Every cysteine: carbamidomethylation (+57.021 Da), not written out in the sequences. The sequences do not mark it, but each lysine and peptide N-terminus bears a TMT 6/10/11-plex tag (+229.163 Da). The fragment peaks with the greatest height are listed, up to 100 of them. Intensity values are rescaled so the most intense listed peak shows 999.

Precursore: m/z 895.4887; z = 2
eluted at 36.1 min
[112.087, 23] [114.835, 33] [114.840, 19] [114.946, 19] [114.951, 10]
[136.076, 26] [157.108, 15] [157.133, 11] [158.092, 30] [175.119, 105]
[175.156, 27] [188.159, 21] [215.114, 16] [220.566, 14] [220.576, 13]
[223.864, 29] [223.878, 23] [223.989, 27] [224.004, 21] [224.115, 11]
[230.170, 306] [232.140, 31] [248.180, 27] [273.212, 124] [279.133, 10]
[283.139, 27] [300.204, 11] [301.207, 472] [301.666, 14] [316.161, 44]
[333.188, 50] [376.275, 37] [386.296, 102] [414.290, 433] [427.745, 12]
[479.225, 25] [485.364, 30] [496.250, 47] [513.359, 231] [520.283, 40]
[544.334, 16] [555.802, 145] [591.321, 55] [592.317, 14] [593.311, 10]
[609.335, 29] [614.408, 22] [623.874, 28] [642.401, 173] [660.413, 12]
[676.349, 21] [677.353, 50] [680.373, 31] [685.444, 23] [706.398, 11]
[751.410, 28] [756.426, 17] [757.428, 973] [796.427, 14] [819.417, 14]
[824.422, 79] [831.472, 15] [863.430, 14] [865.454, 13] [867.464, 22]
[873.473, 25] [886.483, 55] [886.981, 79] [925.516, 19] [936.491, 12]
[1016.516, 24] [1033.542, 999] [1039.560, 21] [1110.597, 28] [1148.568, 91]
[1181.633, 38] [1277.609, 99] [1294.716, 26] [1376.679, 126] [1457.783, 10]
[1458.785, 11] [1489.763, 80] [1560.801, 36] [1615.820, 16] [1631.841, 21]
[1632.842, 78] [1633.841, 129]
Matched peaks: 112.09 -> immonium R-17, 136.08 -> immonium Y, 157.11 -> y1-18, 158.09 -> y1-17, 175.12 -> y1, 215.11 -> y2-17, 230.17 -> tag ion, 232.14 -> y2, 273.21 -> a1, 283.14 -> PAN internal, 301.21 -> b1, 316.16 -> y3-17, 333.19 -> y3, 386.30 -> a2, 414.29 -> b2, 479.23 -> y4-17, 485.36 -> a3, 496.25 -> y4, 513.36 -> b3, 591.32 -> y5-18, 609.34 -> y5, 614.41 -> a4, 642.40 -> b4, 680.37 -> y6, 751.41 -> y7, 757.43 -> b5, 865.45 -> y8, 886.48 -> precursor-18^2+, 886.98 -> precursor-18^2+ isotope, 925.52 -> b7, 936.49 -> y9, 1016.52 -> y10-17, 1033.54 -> y10, 1039.56 -> b8, 1110.60 -> b9, 1148.57 -> y11, 1181.63 -> b10, 1277.61 -> y12, 1294.72 -> b11, 1376.68 -> y13, 1457.78 -> b12, 1458.79 -> b12 isotope, 1489.76 -> y14
Potential peptides: {"AIVEDPANAALYTGR": 0.99}
PTMs: only the fixed ones; Monoisotopic mass: 1788.9573 Da; Backbone bonds with an ion: 14 of 14; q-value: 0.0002; Source protein: Malate dehydrogenase (DQK91_21620, A0A6P1ZBZ7); Residues whose order the peaks leave open: none

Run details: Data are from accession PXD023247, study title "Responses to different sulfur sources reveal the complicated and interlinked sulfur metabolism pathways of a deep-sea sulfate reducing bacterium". The sample was prepared from Oceanidesulfovibrio marinus. Sample conditions: run type: fraction series; strain: CS1; material: cells. Proteins were cut into peptides with trypsin. The instrument in this experiment was Q Exactive Plus; ions were fragmented by HCD.